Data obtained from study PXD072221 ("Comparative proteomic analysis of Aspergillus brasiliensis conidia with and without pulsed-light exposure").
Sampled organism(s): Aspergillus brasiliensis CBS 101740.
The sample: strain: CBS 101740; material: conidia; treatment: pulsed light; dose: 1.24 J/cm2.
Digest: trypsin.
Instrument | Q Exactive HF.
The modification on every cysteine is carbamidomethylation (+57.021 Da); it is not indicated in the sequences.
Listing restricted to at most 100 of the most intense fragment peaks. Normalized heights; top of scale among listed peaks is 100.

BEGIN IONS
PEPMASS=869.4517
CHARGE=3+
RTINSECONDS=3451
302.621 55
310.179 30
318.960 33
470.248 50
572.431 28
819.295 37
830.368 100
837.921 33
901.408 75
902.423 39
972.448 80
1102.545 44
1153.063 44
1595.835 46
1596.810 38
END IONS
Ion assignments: y4 (470.248), y8 (830.368), y9 +A (901.408), y10 +A (972.448), y16 (1595.835), y21^2 (1102.545)
Putative IDs:
1) STITTLAWHPNSVLLAAGSTDSHAR: 90%
Modifications: none | Molecular formula: C113H180N34O37 | Theoretical neutral mass: 2605.3249 Da | Mass error: +3.2 ppm | Intensity explained: 54% | Backbone bonds with an ion: 6 of 24 | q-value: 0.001 | Protein match: Actin-related protein 2/3 complex subunit (ASPBRDRAFT_128245, A0A1L9UGM6) | Observed mass: 2605.333 Da